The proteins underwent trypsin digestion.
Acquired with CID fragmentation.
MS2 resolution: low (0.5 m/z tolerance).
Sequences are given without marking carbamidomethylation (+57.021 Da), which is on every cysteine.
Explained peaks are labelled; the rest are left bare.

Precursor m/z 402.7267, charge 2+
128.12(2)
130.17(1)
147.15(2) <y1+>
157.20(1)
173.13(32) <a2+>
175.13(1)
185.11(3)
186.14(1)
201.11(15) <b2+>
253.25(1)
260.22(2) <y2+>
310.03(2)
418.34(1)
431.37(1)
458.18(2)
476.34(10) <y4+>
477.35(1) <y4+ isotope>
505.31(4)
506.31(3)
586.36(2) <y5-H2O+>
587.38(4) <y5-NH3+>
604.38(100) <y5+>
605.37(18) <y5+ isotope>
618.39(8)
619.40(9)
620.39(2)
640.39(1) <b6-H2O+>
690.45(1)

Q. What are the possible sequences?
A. {"SIQESIK": "99%"}

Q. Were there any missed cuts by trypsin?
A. Missed cleavages: none.

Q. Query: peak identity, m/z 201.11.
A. The peak at m/z 201.11 belongs to b2+, i.e. the first 2 residues (SI), charge 1+.

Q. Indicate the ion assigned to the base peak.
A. That's y5+ at m/z 604.38, in other words the last 5 residues (QESIK), charge 1+.